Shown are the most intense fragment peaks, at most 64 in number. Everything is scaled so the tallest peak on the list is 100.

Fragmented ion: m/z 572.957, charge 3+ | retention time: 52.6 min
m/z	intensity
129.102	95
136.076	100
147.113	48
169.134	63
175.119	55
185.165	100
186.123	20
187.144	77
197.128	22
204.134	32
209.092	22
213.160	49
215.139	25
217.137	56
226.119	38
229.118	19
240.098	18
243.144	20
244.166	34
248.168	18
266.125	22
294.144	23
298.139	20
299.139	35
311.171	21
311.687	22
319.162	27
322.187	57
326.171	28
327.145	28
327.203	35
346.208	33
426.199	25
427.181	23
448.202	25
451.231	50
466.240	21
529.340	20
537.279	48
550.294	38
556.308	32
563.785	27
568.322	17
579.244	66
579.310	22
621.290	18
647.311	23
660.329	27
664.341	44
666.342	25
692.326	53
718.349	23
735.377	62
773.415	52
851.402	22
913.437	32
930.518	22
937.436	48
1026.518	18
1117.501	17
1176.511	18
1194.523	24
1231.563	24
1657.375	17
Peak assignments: {"y1 +R": 175.119, "y2 +F": 322.187, "y3 +E": 451.231, "y3++": 226.119, "y4 +V": 550.294, "y5 +N": 664.341, "y6 +A": 735.377, "y8 +SD": 937.436, "y11++ +VEQ": 647.311, "b2 +VI": 213.160, "b3 +N": 327.203, "y6-NH3": 718.349, "a2": 185.165, "internal-NPV": 311.171, "internal-PVE": 326.171}
Possible sequences:
* VINPVEQSDANVEFR (prob. 99%)
Modified residues: none | Elemental formula: C74H117N21O26 | Protein: Protein prune homolog 2 (PRUNE2, Q8WUY3) | Position in protein: 127-141 | Protein's organism: Homo sapiens | Residues the ladder does not order: V1-I2, V5-Q7, S8-D9

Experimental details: Taxon: Homo sapiens. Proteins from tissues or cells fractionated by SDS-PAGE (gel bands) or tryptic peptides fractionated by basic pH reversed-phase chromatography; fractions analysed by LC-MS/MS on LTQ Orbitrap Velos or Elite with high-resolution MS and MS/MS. Conditions of this sample: clinical group: histologically normal; time: adult; material: prostate; extract: basic reversed-phase peptide fractionation; method: basic reversed-phase fractionation, LTQ Orbitrap Elite; fraction: 05. Proteolysis was carried out with trypsin. The spectra were recorded with HCD fragmentation.